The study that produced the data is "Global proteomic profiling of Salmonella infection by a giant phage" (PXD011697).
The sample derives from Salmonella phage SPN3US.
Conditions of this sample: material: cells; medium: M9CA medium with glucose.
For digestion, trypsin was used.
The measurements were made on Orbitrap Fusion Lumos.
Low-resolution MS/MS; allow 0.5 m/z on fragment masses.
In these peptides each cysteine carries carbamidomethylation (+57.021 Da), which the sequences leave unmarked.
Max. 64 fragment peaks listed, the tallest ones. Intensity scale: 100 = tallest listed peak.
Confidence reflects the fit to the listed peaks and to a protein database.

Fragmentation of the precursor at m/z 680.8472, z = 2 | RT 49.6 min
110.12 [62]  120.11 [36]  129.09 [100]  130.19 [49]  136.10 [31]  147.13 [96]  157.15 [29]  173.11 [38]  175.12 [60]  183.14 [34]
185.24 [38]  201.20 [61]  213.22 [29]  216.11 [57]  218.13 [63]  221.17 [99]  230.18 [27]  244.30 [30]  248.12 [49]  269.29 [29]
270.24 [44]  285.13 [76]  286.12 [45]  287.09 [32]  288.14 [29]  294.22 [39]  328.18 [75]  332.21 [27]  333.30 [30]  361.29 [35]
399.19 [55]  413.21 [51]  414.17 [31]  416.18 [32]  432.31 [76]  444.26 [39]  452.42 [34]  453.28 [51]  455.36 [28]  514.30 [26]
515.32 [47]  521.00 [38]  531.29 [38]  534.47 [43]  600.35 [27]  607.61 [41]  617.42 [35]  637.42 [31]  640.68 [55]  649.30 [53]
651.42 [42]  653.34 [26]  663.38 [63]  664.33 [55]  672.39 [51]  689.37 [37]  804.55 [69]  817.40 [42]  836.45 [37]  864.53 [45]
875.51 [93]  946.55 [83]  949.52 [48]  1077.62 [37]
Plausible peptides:
  M(+15.99)HQIALHGYFK [0.98]
PTMs: oxidation on M1; Elemental formula: C63H93N17O15S; Calculated monoisotopic mass: 1359.6758 Da; Intensity explained: 17%; Bond coverage: 6 of 10; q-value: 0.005
Assigned peaks: 110.12 is imm. H, 129.09 is y1-H2O, 136.10 is imm. Y, 147.13 is y1, 285.13 is b2, 294.22 is y2, 413.21 is b3, 514.30 is y4, 651.42 is y5